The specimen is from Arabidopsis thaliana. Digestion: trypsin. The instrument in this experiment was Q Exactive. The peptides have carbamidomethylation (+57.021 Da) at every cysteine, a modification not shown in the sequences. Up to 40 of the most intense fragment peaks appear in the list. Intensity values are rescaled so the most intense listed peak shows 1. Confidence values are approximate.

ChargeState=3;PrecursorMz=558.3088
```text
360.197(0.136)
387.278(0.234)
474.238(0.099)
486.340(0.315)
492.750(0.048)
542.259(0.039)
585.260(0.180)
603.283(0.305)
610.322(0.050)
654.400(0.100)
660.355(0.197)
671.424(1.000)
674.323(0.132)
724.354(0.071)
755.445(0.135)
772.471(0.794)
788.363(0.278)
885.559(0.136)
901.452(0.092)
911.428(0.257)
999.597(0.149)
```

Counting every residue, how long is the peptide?
15 amino acid residues.

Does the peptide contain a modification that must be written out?
The answer is yes: oxidation on M1.

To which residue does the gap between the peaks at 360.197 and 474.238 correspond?
The gap equals 114.041 and corresponds to asparagine (N), which has a residue mass of 114.043.

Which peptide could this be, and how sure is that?
- M(ox)VLNEANLTNAVLVR [99%]

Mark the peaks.
mz,ion
387.28,y3
486.34,y4
671.42,y6
772.47,y7
885.56,y8
999.60,y9
360.20,b3
474.24,b4
603.28,b5
674.32,b6
788.36,b7
901.45,b8
654.40,y6-NH3
755.45,y7-NH3
610.32,b6-CH4SO

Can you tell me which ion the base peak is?
The m/z 671.424 peak is y6, meaning the last 6 residues (NAVLVR), charge 1+.

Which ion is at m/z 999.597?
m/z 999.597, ion y9, the last 9 residues (NLTNAVLVR), charge 1+.